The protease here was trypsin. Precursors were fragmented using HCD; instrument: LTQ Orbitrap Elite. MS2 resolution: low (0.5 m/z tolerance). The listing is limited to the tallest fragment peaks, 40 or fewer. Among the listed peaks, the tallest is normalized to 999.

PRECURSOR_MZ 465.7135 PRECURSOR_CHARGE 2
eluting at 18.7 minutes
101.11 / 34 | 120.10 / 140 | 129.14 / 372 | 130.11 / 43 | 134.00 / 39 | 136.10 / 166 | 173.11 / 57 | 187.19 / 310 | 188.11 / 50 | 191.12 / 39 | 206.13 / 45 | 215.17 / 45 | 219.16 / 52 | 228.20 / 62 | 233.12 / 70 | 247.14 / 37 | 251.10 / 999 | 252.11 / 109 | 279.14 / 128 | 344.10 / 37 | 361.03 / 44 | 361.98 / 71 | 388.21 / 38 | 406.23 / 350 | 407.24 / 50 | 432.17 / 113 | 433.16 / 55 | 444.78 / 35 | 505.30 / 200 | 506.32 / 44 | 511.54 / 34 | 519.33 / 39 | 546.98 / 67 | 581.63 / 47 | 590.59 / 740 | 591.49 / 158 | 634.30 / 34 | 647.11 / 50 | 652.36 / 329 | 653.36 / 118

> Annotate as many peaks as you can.
251.10 = a2, 406.23 = y4, 652.36 = y6, 505.30 = y5, 136.10 = imm. Y, 120.10 = imm. F, 279.14 = b2, 653.36 = b5, 407.24 = y4 iso1, 506.32 = y5 iso1, 134.00 = y1, 388.21 = y4-H2O, 634.30 = y6-H2O

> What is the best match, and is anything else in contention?
DYFVKGSD, probability 98%

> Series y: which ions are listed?
y1, y4, y5 and y6.

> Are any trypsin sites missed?
The missed-cleavage count is 1, with no cut after K5.

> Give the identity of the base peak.
The ion observed at m/z 251.10 is a2. It represents the first 2 residues (DY), charge 1+, minus CO.